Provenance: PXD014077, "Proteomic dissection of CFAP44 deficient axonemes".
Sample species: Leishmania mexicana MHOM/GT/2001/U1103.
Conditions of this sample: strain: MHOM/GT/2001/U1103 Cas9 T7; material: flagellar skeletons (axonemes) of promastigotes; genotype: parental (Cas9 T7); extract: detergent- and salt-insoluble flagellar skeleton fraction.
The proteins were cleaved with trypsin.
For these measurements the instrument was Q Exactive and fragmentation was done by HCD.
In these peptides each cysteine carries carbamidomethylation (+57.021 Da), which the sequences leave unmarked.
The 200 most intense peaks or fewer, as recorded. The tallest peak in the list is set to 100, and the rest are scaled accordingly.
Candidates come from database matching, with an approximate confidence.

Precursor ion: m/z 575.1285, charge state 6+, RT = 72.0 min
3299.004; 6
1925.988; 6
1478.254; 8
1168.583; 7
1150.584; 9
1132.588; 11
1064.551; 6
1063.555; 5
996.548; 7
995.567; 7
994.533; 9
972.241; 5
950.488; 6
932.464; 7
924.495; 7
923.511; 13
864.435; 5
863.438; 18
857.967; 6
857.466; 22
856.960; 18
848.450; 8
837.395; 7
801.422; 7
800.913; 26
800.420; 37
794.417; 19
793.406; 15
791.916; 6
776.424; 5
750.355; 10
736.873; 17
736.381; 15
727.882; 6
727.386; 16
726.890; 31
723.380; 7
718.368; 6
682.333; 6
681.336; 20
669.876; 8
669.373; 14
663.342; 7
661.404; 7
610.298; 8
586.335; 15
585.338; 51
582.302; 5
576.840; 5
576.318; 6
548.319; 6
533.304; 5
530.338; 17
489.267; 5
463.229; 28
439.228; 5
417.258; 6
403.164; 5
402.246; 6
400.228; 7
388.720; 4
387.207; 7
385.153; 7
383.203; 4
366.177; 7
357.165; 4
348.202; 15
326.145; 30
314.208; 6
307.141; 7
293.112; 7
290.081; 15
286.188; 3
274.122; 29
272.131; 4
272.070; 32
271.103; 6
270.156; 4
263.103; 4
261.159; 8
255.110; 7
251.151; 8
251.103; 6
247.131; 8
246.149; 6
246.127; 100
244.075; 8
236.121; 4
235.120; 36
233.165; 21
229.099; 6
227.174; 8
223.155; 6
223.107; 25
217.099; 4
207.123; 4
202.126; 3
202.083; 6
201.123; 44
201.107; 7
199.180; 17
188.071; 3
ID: TVLPHIDFASSYECLLFDADRLNTHLNRK
Posterior probability: 99%
Mods: only the fixed ones; Monoisotopic mass: 3444.7249 Da; Error: +0.7 ppm; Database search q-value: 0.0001; Species: Leishmania mexicana; Precursor neutral mass: 3444.727 Da
Fragment ions:
b2 201.123
b2 isotope 202.126
y2-NH3 286.188
b3 314.208
int LPH 348.202
int HID 366.177
int ECL-H2O 385.153
int CLL 387.207
b7(2+) 388.720
y3-NH3 400.228
int ECL 403.164
y3 417.258
int PHID 463.229
int LLFD 489.267
y4 530.338
b5 548.319
int PHIDF 610.298
b6 661.404
y11(2+) 669.373
y11(2+) isotope 669.876
int PHIDFA 681.336
int PHIDFA isotope 682.333
y12-NH3(2+) 718.368
y12(2+) 726.890
y12(2+) isotope 727.386
y12(2+) 2nd isotope 727.882
b7 776.424
y13-NH3(2+) 791.916
y13(2+) 800.420
y14-NH3(2+) 848.450
y14(2+) 856.960
y14(2+) isotope 857.466
y14(2+) 2nd isotope 857.967
b8 923.511
b9 994.533
y8 995.567
b10-H2O 1063.555
b10-H2O isotope 1064.551
b11-H2O 1150.584
b11 1168.583